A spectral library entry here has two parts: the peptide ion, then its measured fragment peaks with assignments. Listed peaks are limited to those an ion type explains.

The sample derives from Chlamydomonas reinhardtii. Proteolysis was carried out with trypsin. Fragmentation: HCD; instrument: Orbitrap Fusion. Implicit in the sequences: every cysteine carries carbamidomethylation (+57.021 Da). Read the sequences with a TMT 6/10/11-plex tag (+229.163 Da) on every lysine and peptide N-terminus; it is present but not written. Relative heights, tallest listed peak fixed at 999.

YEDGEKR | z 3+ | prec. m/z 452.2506
112.087 41 R-NH3 immonium
136.076 45 Y immonium
158.093 47 y1-NH3
175.119 230 y1
230.171 367 tag ion
266.692 663 y2(2+)
359.724 999 y4(2+)
365.238 51 a1
393.234 147 b1
408.727 26 y5-NH3(2+)
417.239 118 y5(2+)
446.246 38 precursor-H2O(3+)
481.759 50 y6(2+)
494.282 53 a2
515.351 138 y2-NH3
522.277 217 b2
581.810 26 b6-H2O(2+)
637.304 796 b3
644.395 22 y3-NH3
694.325 176 b4
701.420 36 y4-NH3
795.372 110 a5
816.443 26 y5-NH3
823.368 222 b5
How sure: 99%

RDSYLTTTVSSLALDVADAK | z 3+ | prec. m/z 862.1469
230.171 91 tag ion
300.155 59 int(ALD)
376.276 233 y1
447.313 687 y2
501.297 57 b2
524.785 46 b7-H2O(2+)
533.792 63 b7(2+)
562.343 522 y3
570.318 60 b3-H2O
575.309 215 b8-H2O(2+)
584.315 271 b8(2+)
624.845 140 b9-H2O(2+)
633.378 931 y4
633.850 278 b9(2+)
668.361 224 b10-H2O(2+)
677.365 354 b10(2+)
711.877 796 b11-H2O(2+)
720.883 519 b11(2+)
732.447 512 y5
751.403 42 b4
768.420 451 b12-H2O(2+)
777.425 406 b12(2+)
803.932 51 b13-H2O(2+)
812.944 866 b13(2+)
829.465 50 y6-H2O
847.474 869 y6
864.475 72 b5
869.485 157 b14(2+)
918.000 60 b15-H2O(2+)
926.999 999 b15(2+)
960.559 557 y7
976.531 139 b16(2+)
1012.051 73 b17(2+)
1031.596 464 y8
1066.573 48 b7
1069.564 77 b18(2+)
1144.677 94 y9
1167.620 93 b8
1231.711 78 y10
1266.699 83 b9
1318.751 141 y11
1353.719 45 b10
1422.754 61 b11-H2O
1440.758 45 b11
How sure: 99%